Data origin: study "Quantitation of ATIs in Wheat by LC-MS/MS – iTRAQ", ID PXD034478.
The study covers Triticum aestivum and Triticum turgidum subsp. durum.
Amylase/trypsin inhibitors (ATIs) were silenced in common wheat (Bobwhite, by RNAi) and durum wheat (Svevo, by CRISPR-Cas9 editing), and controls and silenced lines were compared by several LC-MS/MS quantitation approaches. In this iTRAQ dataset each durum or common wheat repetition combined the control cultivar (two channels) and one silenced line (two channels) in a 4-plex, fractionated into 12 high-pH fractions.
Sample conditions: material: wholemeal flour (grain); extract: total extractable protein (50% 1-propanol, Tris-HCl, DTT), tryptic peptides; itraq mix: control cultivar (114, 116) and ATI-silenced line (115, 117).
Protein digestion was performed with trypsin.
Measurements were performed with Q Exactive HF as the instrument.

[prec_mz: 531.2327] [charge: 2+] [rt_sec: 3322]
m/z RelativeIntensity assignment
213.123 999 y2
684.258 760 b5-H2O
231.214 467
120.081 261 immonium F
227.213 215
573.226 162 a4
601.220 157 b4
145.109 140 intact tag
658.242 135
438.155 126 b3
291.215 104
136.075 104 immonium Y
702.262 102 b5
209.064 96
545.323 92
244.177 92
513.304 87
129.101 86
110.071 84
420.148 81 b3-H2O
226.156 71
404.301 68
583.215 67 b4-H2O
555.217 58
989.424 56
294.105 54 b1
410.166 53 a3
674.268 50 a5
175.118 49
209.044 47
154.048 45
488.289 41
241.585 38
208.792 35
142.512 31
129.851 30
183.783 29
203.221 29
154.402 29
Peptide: [iTRAQ4plex]-C[Methylthio]GSYTFPP (prob. 98%)
PTMs: an iTRAQ 4-plex tag on the N-terminus and methylthio (MMTS) blocking on C1
Calculated monoisotopic mass: 1060.4480 Da
Precursor mass error: +2.7 ppm
Cleavage: one end was not made by the enzyme
Residues whose order the peaks leave open: G2-S3